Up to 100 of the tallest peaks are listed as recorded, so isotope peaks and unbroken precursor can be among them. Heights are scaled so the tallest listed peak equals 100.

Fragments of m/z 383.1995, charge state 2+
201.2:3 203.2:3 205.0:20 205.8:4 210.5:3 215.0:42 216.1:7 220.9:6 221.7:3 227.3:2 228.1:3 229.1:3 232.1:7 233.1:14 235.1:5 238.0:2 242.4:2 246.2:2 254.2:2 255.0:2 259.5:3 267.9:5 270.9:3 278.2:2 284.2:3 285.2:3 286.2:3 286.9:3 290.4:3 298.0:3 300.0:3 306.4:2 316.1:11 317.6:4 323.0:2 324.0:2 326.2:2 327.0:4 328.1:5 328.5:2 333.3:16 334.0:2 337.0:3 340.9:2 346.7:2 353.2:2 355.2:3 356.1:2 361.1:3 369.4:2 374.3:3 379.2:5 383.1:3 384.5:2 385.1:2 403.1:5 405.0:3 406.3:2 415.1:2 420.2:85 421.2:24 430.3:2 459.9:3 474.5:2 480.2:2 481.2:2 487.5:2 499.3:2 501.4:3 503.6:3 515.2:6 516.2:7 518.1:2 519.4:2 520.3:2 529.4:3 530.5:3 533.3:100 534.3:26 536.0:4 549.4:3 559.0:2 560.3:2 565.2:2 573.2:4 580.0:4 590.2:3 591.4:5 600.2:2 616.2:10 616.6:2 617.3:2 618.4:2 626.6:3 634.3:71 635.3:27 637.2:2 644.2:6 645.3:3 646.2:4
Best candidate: MTISTGR, 99%
Modified residues: none
Elemental formula: C30H56N10O11S
Intensity explained: 60%
Bond coverage: 5 of 6
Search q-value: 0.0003
Order not fixed by the main ion series: G6-R7
Marked peaks:
a2	205.0
b2-H2O	215.0
y2	232.1
b2	233.1
y3-NH3	316.1
y3	333.3
y4	420.2
y4 isotope	421.2
y5-H2O	515.2
y5	533.3
b6-H2O	573.2
y6	634.3
y6 isotope	635.3

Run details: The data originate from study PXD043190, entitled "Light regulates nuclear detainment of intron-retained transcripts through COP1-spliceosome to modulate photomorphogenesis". The analysed material came from Arabidopsis thaliana. The peptides come from proteins digested with trypsin. The instrument was Orbitrap Fusion, and the fragmentation method was HCD. Fragment tolerance: 0.5 m/z.